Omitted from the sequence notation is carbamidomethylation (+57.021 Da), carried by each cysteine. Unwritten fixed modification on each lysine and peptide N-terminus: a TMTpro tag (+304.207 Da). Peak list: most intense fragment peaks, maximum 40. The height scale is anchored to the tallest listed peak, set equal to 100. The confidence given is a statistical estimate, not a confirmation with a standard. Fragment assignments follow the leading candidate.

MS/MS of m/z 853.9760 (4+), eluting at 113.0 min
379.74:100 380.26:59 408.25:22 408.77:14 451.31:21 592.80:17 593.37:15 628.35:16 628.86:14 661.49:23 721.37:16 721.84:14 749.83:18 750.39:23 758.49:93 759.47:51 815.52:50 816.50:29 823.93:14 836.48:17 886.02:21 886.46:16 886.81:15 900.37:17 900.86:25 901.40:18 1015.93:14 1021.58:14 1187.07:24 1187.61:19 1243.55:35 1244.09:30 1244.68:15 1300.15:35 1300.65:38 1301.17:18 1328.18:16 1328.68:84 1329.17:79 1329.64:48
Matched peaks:
* 451.31 = y1 +K
* 661.49 = y3 +PL
* 758.49 = y4 +P
* 379.74 = y4^2+
* 815.52 = y5 +G
* 408.25 = y5^2+
* 1021.58 = b8
* 721.37 = b12^2+
* 1015.93 = b18^2+
* 1187.07 = b21^2+ +QDV
* 1243.55 = b22^2+ +I
* 1300.15 = b23^2+ +L
* 1328.68 = b24^2+ +G
* 1187.61 = y20-18^2+
* 900.37 = b16-18^2+
* 628.35 = y9^2+ or b10^2+
* 759.47 = y4 isotope
* 816.50 = y5 isotope
Proposed peptide: LSASTADAYADAGFTAIVQDVILGPPLK
Posterior probability: 0.60
Alternative assignments: none found
Neutral mass: 3411.875 Da

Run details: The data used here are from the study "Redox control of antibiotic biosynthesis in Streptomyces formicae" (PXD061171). The sample comes from Streptomyces formicae. Sample details: material: whole-cell biomass; medium: SFM agar; time: 5 days growth. The protein sample was treated with trypsin for digestion. Tandem mass spectra were obtained on Orbitrap Eclipse by means of CID fragmentation. Fragment tolerance: 0.5 m/z.